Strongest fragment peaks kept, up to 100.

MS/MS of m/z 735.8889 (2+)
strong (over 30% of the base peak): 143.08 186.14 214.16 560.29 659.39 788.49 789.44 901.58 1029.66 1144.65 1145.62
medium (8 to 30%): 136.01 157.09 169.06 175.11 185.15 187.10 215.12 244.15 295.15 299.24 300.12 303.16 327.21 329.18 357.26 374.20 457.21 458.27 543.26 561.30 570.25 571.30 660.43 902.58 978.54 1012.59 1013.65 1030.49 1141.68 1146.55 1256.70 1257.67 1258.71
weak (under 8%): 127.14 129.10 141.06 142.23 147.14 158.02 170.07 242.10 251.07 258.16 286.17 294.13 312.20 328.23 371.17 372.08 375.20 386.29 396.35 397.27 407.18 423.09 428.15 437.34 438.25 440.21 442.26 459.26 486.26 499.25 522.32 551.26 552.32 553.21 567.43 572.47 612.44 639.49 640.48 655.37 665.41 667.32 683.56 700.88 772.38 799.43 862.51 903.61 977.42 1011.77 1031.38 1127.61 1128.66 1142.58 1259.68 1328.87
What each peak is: 143.08 [b2] | 157.09 [y1-H2O] | 175.11 [y1] | 186.14 [a3] | 214.16 [b3] | 286.17 [y2-NH3] | 299.24 [a4] | 303.16 [y2] | 327.21 [b4] | 357.26 [y3-NH3] | 374.20 [y3] | 375.20 [y3+i] | 442.26 [b5] | 543.26 [y4-NH3] | 552.32 [b6-H2O] | 560.29 [y4] | 561.30 [y4+i] | 570.25 [b6] | 655.37 [a7] | 659.39 [y5] | 660.43 [y5+i] | 665.41 [b7-H2O] | 788.49 [y6] | 789.44 [y6+i] | 901.58 [y7] | 902.58 [y7+i] | 1012.59 [y8-NH3] | 1013.65 [y8-NH3+i] | 1029.66 [y8] | 1030.49 [y8+i] | 1127.61 [y9-NH3] | 1144.65 [y9] | 1145.62 [y9+i] | 1257.67 [y10] | 1258.71 [y10+i]
Candidate: AAAIDQLEVWAQR
Reliability: 0.99
Formula: C65H103N19O20; Calculated mass: 1469.7627 Da; Intensity explained: 67%; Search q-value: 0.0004; Protein: Signal recognition particle receptor FtsY (ftsY, B8I7R9); Residues: 142-154; Species: Ruminiclostridium cellulolyticum

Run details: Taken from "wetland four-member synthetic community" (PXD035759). Sample conditions: organism: Ruminiclostridium cellulolyticum + Desulfovibrio vulgaris + Methanospirillum hungatei + Methanosaeta concilii; strain: H10 + Hildenborough + JF-1 + GP6; material: cells (quad-culture cell pellet); medium: modified VM medium with 10 g/L cellulose. Enzymatic digestion was performed using trypsin. The spectra come from LTQ Orbitrap Elite, and fragmentation was by HCD. Expect fragment mass errors of up to 0.5 m/z.